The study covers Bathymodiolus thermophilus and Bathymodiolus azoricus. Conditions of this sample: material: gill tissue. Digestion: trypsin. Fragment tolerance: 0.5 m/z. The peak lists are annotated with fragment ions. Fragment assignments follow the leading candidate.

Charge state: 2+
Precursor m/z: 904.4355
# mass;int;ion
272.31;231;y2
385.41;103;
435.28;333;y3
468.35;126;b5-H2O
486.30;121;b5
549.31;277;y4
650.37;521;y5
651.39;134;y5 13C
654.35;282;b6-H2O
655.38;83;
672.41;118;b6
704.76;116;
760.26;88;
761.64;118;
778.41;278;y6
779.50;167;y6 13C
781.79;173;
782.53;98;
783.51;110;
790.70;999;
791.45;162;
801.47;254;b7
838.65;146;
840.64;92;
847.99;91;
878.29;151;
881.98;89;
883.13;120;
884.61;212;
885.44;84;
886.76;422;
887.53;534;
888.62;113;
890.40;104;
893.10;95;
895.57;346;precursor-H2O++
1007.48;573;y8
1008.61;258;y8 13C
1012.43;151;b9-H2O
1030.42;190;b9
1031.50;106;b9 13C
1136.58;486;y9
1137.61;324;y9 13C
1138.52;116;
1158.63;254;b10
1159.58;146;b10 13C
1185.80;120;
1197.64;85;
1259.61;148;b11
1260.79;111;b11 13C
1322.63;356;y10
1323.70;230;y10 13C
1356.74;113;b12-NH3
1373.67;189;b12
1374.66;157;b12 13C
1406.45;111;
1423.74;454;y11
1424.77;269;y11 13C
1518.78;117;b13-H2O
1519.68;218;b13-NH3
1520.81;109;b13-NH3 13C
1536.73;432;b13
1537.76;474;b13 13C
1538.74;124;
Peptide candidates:
  N(deam)GLVTWETQQTNYPR (prob. 0.95)
Modified residues: deamidation on N1; Chemical formula: C79H118N22O27; Mass error: +1.5 ppm; Bond coverage: 9 of 14; Order not shown by the fragments: N1-V4, T8-Q9, P14-R15